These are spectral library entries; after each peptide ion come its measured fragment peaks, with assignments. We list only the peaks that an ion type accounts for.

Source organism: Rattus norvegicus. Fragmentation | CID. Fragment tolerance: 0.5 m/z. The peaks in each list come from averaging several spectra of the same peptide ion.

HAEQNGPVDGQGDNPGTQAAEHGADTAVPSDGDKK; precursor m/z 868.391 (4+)
637.30	19 (b6),
638.20	10 (b6+i),
685.00	38 (y21³⁺),
746.40	78 (y7),
747.40	28 (y7+i),
833.30	42 (b8),
834.20	29 (b8+i),
845.40	16 (y8),
948.40	22 (b9),
978.10	12 (y20²⁺),
1017.60	21 (y10),
1018.70	12 (y10+i),
1026.70	100 (y21²⁺),
1083.70	28 (y22²⁺),
1133.50	13 (b11),
1141.30	22 (y23²⁺),
1169.80	61 (y24²⁺),
1262.20	19 (y26²⁺),
1313.80	26 (b27²⁺),
1319.80	18 (y27²⁺),
1363.40	28 (b28²⁺)
How sure: secure

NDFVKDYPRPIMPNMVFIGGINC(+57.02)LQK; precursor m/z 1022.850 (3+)
377.20	31 (b3),
662.40	12 (y5),
719.40	20 (b6),
832.40	24 (y7),
833.50	11 (y7+i),
882.40	12 (b7),
889.50	74 (y8),
890.40	34 (y8+i),
910.20	12 (b15²⁺),
946.70	28 (y24³⁺),
959.70	38 (b16²⁺),
961.40	15 (b8-H2O),
966.40	11 (y17²⁺),
1002.50	53 (y9),
1003.50	38 (y9+i),
1089.70	23 (b18²⁺),
1093.40	50 (y19²⁺),
1118.30	15 (b19²⁺),
1149.50	55 (y10),
1150.50	29 (y10+i),
1174.90	100 (y20²⁺),
1232.30	49 (y21²⁺),
1248.80	13 (y11),
1296.40	72 (y22²⁺),
1345.90	34 (y23²⁺),
1460.70	18 (b25²⁺),
1476.60	15 (b12 or y25²⁺),
1590.70	12 (y14)
How sure: secure

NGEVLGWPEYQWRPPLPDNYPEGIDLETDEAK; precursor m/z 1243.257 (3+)
739.30	5 (b7-NH3),
756.30	4 (b7),
757.20	2 (b7+i),
903.70	4 (y16²⁺),
1056.90	13 (y19²⁺),
1135.00	6 (y20²⁺),
1228.30	8 (y21²⁺),
1316.60	4 (y12),
1317.60	2 (y12+i),
1373.80	3 (y23²⁺),
1459.80	2 (b12),
1477.70	3 (y25-H2O²⁺),
1486.90	100 (y25²⁺),
1580.00	11 (y26²⁺),
1608.40	20 (y27²⁺),
1615.60	6 (b13),
1616.60	4 (b13+i),
1665.00	10 (y28²⁺),
1714.50	3 (y29²⁺)
How sure: secure